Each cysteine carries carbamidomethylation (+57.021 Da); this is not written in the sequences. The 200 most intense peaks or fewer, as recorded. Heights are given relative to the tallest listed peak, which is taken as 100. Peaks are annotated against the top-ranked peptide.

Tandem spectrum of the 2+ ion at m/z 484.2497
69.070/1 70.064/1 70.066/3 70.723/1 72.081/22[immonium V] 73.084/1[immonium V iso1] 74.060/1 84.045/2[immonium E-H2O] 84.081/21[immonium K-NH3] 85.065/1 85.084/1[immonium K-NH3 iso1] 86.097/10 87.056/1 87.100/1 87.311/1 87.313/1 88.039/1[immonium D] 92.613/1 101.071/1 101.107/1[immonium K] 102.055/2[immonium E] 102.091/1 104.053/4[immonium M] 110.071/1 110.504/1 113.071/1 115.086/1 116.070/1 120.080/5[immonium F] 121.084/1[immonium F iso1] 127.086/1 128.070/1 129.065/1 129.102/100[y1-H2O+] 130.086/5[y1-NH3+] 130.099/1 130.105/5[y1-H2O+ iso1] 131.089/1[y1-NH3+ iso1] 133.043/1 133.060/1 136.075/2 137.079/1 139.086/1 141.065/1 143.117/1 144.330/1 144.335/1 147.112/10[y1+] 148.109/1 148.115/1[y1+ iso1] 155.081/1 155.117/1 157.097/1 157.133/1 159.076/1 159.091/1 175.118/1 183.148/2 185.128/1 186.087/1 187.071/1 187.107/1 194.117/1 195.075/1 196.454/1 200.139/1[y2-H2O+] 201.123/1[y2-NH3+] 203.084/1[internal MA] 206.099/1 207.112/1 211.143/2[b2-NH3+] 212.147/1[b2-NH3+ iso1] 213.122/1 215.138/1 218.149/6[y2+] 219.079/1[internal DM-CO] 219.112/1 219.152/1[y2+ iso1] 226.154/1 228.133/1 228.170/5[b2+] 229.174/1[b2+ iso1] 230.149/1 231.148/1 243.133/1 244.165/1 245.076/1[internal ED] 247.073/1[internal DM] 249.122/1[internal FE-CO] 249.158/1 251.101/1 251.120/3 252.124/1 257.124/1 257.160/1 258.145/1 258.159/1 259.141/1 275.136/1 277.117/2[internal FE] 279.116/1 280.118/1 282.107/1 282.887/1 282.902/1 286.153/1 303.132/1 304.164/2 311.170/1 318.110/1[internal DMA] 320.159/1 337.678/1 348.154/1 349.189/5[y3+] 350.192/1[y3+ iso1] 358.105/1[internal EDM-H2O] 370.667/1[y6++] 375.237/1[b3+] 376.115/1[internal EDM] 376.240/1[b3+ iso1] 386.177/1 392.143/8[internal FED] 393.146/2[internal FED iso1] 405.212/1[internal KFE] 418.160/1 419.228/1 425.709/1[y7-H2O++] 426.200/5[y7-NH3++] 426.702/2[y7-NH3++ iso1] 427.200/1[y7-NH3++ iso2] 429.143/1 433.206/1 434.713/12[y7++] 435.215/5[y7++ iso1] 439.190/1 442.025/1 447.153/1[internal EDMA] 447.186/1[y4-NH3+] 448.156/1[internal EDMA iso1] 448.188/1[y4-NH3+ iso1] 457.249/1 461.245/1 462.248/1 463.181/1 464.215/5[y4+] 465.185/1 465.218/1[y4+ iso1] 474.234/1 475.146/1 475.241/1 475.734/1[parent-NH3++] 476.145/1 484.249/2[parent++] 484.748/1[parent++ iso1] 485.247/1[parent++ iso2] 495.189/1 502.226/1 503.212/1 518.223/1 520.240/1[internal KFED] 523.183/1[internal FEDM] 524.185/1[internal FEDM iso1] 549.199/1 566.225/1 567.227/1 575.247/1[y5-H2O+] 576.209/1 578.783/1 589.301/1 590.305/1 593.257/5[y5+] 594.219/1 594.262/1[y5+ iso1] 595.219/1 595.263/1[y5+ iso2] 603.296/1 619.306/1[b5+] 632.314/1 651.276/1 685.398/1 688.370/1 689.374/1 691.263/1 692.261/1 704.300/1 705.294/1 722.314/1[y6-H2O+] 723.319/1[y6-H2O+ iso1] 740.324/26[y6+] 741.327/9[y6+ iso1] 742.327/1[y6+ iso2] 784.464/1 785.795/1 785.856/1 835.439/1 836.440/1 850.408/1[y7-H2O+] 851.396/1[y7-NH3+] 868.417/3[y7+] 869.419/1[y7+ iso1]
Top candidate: VKFEDMAK
Estimated confidence: 99%
Formula: C43H70N10O13S; Mass error: +0.4 ppm; Bonds covered: 7 of 7; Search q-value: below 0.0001; Stretches of unproven order: none

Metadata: The specimen is from Sparus aurata. Experimental condition: material: skin mucus; treatment: hypoxia. Protease for the digest: trypsin. Instrument used: Q Exactive.